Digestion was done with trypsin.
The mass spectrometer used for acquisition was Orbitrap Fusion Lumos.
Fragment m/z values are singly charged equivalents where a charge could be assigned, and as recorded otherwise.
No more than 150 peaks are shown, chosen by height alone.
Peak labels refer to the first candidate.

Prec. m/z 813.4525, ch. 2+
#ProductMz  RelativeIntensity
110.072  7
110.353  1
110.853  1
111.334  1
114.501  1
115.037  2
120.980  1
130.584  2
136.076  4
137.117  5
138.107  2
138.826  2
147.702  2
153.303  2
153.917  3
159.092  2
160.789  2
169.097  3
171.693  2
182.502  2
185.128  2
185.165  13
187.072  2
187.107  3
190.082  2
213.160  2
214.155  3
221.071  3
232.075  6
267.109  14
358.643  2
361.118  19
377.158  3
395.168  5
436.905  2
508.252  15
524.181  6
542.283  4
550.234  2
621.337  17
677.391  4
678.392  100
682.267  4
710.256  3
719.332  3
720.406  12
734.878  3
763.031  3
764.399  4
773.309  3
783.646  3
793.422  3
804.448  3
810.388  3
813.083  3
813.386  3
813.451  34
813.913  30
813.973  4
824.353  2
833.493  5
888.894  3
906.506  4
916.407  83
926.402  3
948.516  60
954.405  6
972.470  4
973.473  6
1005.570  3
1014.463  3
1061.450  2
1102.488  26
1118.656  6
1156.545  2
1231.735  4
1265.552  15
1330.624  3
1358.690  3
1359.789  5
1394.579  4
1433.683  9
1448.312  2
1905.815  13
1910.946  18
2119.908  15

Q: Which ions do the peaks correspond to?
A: y6 678.392; y7 +D 793.422; y8 +L 906.506; y9 +V 1005.570; y10 +L 1118.656; y11 +I 1231.735; y12 +Q 1359.789; b2 +HE 267.109; b3 +Q 395.168; b4 +I 508.252; b5 +L 621.337; b6 +V 720.406; b7 +L 833.493; b8 +D 948.516; b12 1358.690; y1-H2O 137.117; b3-H2O 377.158; prec-H2O 2+ 804.448; prec 2+ 813.451; internal LV-CO 185.165; internal LV 213.160; imm(H) 110.072

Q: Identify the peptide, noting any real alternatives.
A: HEQILVLDPPTDLK[+8.0142]
How sure: 0.99